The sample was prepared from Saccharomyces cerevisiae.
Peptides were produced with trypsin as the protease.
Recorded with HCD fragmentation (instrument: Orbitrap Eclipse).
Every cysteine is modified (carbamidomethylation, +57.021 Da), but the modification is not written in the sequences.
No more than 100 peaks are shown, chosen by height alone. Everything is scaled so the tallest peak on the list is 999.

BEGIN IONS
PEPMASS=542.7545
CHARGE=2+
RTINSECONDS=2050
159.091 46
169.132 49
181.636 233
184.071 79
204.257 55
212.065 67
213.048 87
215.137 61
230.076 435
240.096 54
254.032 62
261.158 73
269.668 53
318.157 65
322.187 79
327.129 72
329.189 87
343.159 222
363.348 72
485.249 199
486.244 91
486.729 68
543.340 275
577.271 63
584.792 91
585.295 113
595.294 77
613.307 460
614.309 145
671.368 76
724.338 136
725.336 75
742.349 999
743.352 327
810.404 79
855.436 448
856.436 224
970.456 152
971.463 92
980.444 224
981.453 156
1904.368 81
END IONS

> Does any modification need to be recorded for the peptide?
No reportable modification.

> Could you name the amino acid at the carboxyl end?
Phenylalanine, i.e. F.

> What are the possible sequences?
{"NDLEQYRF": "99%"}

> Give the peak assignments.
212.065 [b2-H2O]; 213.048 [b2-NH3]; 230.076 [b2]; 322.187 [y2]; 343.159 [b3]; 485.249 [y3]; 577.271 [EQYR internal]; 595.294 [y4-H2O]; 613.307 [y4]; 614.309 [y4 M+1]; 724.338 [y5-H2O]; 725.336 [y5-H2O M+1]; 742.349 [y5]; 743.352 [y5 M+1]; 855.436 [y6]; 856.436 [y6 M+1]; 970.456 [y7]; 971.463 [y7 M+1]

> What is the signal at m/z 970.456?
Peak m/z 970.456 -> y7: the last 7 residues (DLEQYRF), charge 1+.